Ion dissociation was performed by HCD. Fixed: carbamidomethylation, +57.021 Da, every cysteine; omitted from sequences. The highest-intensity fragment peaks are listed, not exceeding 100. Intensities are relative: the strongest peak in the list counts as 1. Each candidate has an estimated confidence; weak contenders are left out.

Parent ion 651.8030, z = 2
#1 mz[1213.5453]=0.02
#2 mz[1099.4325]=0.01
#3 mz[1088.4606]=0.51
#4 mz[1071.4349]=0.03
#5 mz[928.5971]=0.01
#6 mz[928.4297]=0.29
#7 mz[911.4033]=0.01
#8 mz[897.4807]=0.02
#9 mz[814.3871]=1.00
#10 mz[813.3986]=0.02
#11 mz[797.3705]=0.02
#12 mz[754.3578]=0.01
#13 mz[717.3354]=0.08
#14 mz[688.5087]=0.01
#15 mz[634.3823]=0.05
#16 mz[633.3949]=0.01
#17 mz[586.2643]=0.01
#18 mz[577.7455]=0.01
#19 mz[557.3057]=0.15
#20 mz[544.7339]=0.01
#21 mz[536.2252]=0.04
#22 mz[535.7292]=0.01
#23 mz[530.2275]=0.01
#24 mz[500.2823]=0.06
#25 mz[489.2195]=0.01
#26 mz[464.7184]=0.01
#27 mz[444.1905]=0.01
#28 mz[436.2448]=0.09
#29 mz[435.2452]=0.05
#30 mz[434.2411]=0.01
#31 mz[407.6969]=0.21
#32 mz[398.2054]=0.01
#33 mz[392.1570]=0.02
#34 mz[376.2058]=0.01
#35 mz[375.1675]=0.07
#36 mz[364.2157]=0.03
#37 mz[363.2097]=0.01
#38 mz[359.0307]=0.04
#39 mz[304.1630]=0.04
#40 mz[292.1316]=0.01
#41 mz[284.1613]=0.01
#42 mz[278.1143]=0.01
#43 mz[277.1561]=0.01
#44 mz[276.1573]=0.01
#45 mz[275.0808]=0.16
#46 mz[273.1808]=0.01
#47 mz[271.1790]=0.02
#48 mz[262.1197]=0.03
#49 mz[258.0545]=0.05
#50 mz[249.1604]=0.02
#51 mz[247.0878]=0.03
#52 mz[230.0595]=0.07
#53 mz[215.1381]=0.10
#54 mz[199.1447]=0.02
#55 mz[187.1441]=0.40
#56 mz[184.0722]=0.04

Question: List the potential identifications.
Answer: TICNPCGPVQ(deam)R, 99%

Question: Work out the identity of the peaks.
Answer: 814.3871 y7; 1088.4606 y9; 187.1441 a2; 928.4297 y8; 407.6969 y7++; 275.0808 internal CN; 557.3057 y5; 215.1381 b2; 717.3354 y6; 375.1675 b3; 500.2823 y4; 536.2252 y9-NH3++; 304.1630 y2; 247.0878 internal CN-CO; 1071.4349 y9-NH3; 586.2643 b5; 911.4033 y8-NH3; 544.7339 y9++; 464.7184 y8++

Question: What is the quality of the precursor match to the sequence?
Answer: The calculated m/z comes out at 651.8001, for an error of +4.5 ppm.

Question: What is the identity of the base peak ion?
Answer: Identity of m/z 814.3871: y7 - the last 7 residues (PCGPVQR), charge 1+.

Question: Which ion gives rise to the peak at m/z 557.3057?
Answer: The m/z 557.3057 peak is y5, meaning the last 5 residues (GPVQR), charge 1+.

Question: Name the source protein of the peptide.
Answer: Heterogeneous nuclear ribonucleoprotein L (HNRNPL, P14866), residues 213 to 223.